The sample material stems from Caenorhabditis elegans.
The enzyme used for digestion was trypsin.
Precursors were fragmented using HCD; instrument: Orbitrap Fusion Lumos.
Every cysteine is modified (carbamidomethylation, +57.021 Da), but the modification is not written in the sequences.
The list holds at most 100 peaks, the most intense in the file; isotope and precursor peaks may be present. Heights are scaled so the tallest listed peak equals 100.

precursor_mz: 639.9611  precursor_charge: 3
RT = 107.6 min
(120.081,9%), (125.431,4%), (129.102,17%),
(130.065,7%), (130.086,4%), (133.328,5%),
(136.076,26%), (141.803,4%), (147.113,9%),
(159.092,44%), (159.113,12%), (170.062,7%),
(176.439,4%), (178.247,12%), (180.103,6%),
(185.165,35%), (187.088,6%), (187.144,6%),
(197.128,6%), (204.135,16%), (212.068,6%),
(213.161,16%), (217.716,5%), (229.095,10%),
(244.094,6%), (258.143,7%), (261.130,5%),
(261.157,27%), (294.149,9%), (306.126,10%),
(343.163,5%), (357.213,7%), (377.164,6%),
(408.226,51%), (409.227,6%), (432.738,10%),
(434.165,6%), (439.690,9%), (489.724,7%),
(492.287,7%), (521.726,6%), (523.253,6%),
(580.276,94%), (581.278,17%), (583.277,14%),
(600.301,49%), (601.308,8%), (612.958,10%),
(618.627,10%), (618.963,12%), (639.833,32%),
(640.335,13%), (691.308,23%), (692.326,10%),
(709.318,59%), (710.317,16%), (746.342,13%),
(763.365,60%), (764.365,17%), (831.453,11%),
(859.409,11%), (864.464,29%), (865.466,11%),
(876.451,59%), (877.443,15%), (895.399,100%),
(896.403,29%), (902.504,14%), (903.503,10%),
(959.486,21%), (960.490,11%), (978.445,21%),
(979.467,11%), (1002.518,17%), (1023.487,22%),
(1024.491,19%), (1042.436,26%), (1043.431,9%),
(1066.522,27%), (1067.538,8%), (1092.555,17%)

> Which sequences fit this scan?
- KEVNEYLM[Oxidation]WEGDFGGK (almost certain)

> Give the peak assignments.
895.399,y8
580.276,y6
763.365,b6
876.451,b7
709.318,y7
408.226,y4
600.301,b5
159.092,imm W
896.403,y8 isotope
261.157,y3
136.076,imm Y
1042.436,y9
691.308,y7-18
1023.487,b8
959.486,b8-64
1024.491,b8 isotope
764.365,b6 isotope
129.102,y1-18
581.278,y6 isotope
204.135,y2
710.317,y7 isotope
583.277,b5-17
746.342,b6-17
618.963,parent-64^3+ isotope
960.490,b8-64 isotope
618.627,parent-64^3+
147.113,y1
120.081,imm F
1043.431,y9 isotope
439.690,y8-17^2+
601.308,b5 isotope
489.724,y9-64^2+
258.143,b2
357.213,b3
244.094,int NE
521.726,y9^2+
523.253,y5
409.227,y4 isotope
261.130,int LM[Oxidation]
343.163,int EVN
130.086,y1-17

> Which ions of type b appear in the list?
b2, b3, b5, b6, b7 and b8.